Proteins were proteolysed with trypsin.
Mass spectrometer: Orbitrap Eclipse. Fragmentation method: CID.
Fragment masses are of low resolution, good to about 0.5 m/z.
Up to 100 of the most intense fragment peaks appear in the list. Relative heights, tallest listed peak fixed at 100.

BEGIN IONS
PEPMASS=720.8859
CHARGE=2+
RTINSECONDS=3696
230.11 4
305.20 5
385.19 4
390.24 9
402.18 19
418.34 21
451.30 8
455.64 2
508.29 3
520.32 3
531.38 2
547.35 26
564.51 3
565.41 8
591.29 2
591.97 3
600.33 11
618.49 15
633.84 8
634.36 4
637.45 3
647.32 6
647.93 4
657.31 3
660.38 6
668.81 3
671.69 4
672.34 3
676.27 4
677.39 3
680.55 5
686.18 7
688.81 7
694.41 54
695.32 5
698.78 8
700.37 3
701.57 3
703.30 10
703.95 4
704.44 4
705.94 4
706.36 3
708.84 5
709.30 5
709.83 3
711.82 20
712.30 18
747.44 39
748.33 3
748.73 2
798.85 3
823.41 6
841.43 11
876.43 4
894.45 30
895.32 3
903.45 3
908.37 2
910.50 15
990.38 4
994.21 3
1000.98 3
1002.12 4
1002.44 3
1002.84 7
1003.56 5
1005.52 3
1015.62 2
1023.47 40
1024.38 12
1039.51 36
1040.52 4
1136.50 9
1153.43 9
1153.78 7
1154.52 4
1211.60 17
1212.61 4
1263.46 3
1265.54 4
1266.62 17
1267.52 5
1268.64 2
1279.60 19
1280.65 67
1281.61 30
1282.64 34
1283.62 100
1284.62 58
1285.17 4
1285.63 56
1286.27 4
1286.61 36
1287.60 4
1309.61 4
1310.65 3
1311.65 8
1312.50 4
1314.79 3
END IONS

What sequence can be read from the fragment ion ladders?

The 2+ precursor at m/z 720.8859 corresponds to a neutral mass of 1439.757 Da.

Stepping through the y ions from the C-terminus, beginning from water plus a proton (19.018):
y ion 402.18: +383.16 = a stretch that the mass alone does not identify
y ion 531.38: +129.20 = E
y ion 694.41: +163.03 = Y
y ion 823.41: +129.00 = E
y ion 894.45: +71.04 = A
y ion 1023.47: +129.02 = E
From the last y ion to the intact peptide (MH+): 417.29 = L/I with the terminal +304.21

The b-ion series, read from the N-terminus, with a start of 1.007 (one proton):
b1 418.34: +417.33 = L/I with the terminal +304.21
b2 547.35: +129.01 = E
b3 618.49: +71.14 = A
b4 747.44: +128.95 = E
b5 910.50: +163.06 = Y
b6 1039.51: +129.01 = E
b8 1266.62: +227.11 = a gap consistent with A + R, or L/I + N, or Q + V
The whole peptide (MH+ - H2O) lies 156.13 above the last b ion, matching R

Result: [TMTpro]-LEAEYE[227.11]R, incomplete where a mass is shown. L = Leu or Ile.

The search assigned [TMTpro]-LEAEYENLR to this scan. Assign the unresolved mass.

NL accounts for the 227.11 gap (calc. 227.127).
The peptide's calculated mass is 1439.758 Da.

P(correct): 99%
Identified fragments:
m/z 385.19: y3-NH3
m/z 390.24: a1
m/z 402.18: y3
m/z 418.34: b1
m/z 531.38: y4
m/z 547.35: b2
m/z 600.33: b3-H2O
m/z 618.49: b3
m/z 676.27: y5-H2O
m/z 694.41: y5
m/z 695.32: y5 13C
m/z 711.82: prec-H2O++
m/z 747.44: b4
m/z 748.33: b4 13C
m/z 823.41: y6
m/z 876.43: y7-H2O
m/z 894.45: y7
m/z 895.32: y7 13C
m/z 910.50: b5
m/z 1005.52: y8-H2O
m/z 1023.47: y8
m/z 1024.38: y8 13C
m/z 1039.51: b6
m/z 1040.52: b6 13C
m/z 1136.50: b7-NH3
m/z 1266.62: b8
m/z 1267.52: b8 13C